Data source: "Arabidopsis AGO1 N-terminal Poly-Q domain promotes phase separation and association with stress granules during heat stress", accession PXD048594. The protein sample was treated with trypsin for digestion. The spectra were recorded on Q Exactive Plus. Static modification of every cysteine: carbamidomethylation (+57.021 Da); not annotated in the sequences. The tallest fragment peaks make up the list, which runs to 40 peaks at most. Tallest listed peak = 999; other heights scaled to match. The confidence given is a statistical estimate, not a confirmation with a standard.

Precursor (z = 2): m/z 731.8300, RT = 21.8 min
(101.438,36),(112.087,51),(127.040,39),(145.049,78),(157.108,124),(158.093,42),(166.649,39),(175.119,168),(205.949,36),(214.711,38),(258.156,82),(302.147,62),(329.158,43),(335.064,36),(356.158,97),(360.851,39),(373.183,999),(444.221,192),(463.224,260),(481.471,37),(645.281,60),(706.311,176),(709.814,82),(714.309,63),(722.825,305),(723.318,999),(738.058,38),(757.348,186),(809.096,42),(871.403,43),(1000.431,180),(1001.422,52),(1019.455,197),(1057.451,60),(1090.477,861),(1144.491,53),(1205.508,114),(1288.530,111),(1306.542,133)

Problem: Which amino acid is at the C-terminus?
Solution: Arginine (R)

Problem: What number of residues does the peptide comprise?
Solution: 15 residues long.

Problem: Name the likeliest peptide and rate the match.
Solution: RTDAPSEGGEGSGSR
Reliability: 99%
Alternatives: nothing close

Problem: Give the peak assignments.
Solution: {"imm R-NH3": 112.087, "y1-H2O": 157.108, "y1-NH3": 158.093, "y1": 175.119, "b2": 258.156, "y3-NH3": 302.147, "b3-NH3": 356.158, "b3": 373.183, "b4": 444.221, "y5": 463.224, "y8": 706.311, "precursor-H2O++": 722.825, "precursor-NH3++": 723.318, "b7": 757.348, "b9": 871.403, "b10": 1000.431, "y11-H2O": 1001.422, "y11": 1019.455, "b11": 1057.451, "y12": 1090.477, "b12": 1144.491, "y13": 1205.508, "b14": 1288.530, "y14": 1306.542}

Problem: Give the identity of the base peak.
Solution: m/z 373.183 is assigned as b3, that is, the first 3 residues (RTD), charge 1+.

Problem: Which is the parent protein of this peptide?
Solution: Protein argonaute 1 (AGO1, O04379), residues 6 to 20 (shared; other genes: 2).